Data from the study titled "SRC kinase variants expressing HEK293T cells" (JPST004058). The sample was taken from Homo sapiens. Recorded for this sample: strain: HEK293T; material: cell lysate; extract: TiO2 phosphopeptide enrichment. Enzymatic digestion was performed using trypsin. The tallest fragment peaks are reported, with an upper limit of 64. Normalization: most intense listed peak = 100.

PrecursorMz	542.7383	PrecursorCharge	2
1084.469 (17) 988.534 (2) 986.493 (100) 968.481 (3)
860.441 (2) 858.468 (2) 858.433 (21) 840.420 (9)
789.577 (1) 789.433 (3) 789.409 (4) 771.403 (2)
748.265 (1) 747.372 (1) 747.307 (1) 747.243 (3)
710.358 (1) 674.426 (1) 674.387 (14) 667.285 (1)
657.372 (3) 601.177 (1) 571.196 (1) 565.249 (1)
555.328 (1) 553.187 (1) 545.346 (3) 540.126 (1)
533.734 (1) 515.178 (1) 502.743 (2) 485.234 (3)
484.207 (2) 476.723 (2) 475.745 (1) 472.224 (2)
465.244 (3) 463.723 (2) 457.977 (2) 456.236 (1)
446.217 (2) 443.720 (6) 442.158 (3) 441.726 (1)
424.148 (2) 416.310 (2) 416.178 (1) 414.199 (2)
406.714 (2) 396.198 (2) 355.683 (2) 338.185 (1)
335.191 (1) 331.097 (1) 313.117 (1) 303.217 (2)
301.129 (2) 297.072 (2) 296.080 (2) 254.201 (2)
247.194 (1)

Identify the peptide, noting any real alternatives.
#1 GAS[+79.9663]DEEIKR	99%

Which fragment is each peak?
y(2)	303.217
b(4)-H3PO4	313.117
b(5)-H3PO4	442.158
y(8)-H3PO4²⁺	465.244
precursor-H2O²⁺	533.734
b(5)	540.126
y(4)	545.346
b(6)-H3PO4	571.196
y(5)-NH3	657.372
y(5)	674.387
y(6)-H2O	771.403
y(6)	789.409
y(7)-H3PO4	858.433
precursor	1084.469

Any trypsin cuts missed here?
n = 1; after K8.